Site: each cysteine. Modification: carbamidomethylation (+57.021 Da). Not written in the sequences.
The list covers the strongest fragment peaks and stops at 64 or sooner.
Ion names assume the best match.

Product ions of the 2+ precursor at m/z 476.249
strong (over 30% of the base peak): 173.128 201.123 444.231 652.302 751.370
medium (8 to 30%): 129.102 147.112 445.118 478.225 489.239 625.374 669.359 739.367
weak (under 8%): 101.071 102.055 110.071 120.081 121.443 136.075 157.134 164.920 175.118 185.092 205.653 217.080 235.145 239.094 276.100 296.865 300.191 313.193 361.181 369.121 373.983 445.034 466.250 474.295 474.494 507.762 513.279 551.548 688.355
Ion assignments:
| m/z | ion |
|---|---|
| 101.071 | imm. Q |
| 102.055 | imm. E |
| 136.075 | imm. Y |
| 173.128 | a2 |
| 175.118 | y1 |
| 201.123 | b2 |
| 300.191 | b3 |
| 361.181 | y3 |
| 489.239 | y4 |
| 652.302 | y5 |
| 751.370 | y6 |
Sequence: TVVYQGER (98%)
Calculated mass: 950.4821 Da
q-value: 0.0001
Protein's organism: Homo sapiens
Precursor neutral mass: 950.483 Da
Residues whose order the peaks leave open: T1-V2, G6-E7

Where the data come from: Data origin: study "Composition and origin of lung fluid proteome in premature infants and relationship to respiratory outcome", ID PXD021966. Source species: Homo sapiens. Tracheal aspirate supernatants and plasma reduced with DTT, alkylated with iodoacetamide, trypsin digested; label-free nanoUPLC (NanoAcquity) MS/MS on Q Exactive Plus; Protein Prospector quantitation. The sample: material: tracheal aspirate; clinical group: intubated premature infant with lung injury. Proteins were digested with trypsin. Peptides were fragmented with HCD.